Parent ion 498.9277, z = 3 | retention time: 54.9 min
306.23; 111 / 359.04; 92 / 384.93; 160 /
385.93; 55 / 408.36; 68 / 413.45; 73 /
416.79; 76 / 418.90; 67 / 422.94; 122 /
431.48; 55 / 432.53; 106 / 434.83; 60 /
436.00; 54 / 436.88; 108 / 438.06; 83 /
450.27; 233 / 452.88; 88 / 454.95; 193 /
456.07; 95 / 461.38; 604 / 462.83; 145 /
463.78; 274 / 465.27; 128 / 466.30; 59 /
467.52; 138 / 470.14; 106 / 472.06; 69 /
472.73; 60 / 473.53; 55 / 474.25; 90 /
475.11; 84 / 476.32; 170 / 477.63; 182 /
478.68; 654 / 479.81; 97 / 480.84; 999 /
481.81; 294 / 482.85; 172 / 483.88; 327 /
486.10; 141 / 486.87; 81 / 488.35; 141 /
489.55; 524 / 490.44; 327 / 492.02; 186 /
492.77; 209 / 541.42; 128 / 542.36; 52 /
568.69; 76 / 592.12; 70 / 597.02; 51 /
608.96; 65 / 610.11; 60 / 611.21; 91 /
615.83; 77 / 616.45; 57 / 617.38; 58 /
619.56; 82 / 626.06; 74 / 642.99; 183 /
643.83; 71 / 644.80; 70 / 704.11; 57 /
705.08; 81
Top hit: LPTTVGFPAHDPSR (confidence 0.99)
Formula: C67H103N19O20 | Mass error: -0.9 ppm | Explained intensity: 14% | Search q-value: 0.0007 | Protein match: Uncharacterized protein (PIBRA_LOCUS8641, A0A9P0TIB5) | Residues: 16-29 | Measured neutral mass: 1493.761 Da
What each peak is: 359.04 -> y3 or b7++, 461.38 -> y13+++, 463.78 -> y8++, 474.25 -> y4, 611.21 -> y5, 617.38 -> b12++, 642.99 -> y12++

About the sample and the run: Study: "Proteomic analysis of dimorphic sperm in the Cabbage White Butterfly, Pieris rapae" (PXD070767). The sample was sourced from Pieris rapae rapae. Recorded for this sample: health: wild-caught adult male. Digest: trypsin. Fragmentation was carried out by CID, with Orbitrap Fusion Lumos as the instrument. Expect fragment mass errors of up to 0.5 m/z.